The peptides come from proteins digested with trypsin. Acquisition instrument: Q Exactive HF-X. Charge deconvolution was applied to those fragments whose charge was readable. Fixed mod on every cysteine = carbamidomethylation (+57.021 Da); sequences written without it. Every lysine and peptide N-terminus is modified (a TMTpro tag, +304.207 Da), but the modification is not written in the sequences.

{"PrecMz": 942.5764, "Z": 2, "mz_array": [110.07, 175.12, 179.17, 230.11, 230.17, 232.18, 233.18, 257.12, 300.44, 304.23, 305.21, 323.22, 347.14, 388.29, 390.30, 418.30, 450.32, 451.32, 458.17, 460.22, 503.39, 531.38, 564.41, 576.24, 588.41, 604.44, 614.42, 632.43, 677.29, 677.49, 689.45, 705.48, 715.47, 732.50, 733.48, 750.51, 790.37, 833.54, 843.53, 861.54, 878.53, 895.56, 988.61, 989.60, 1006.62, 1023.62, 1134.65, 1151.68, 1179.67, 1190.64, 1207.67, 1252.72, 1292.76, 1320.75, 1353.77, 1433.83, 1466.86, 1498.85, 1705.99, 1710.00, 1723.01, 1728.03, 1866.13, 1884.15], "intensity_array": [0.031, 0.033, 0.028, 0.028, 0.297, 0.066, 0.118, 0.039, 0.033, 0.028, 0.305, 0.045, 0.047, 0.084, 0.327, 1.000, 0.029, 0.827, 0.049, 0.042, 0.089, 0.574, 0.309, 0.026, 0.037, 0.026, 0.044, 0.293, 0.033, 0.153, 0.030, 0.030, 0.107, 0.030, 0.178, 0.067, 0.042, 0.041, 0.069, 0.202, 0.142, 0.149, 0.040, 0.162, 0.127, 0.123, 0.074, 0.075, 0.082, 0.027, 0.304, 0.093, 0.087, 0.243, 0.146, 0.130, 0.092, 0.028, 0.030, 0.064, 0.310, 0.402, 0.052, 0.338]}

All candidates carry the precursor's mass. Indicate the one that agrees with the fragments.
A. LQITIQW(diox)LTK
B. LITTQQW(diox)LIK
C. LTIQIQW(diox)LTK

Answer: B

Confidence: 0.90
Identified fragments: 230.11 = TQ internal, 257.12 = QQ internal, 305.21 = cleaved tag, 347.14 = QW(diox) internal, 390.30 = a1, 418.30 = b1, 451.32 = y1, 460.22 = QW(diox)L internal, 503.39 = a2, 531.38 = b2, 564.41 = y2, 576.24 = TQQW(diox) internal, 604.44 = a3, 614.42 = b3-H2O, 632.43 = b3, 677.49 = y3, 705.48 = a4, 715.47 = b4-H2O, 733.48 = b4, 833.54 = a5, 843.53 = b5-H2O, 861.54 = b5, 878.53 = y4-NH3, 895.56 = y4, 989.60 = b6, 1023.62 = y5, 1134.65 = y6-NH3, 1151.68 = y6, 1179.67 = a7, 1190.64 = b7-NH3, 1207.67 = b7, 1252.72 = y7, 1292.76 = a8, 1320.75 = b8, 1353.77 = y8, 1433.83 = b9, 1466.86 = y9, 1884.15 = parent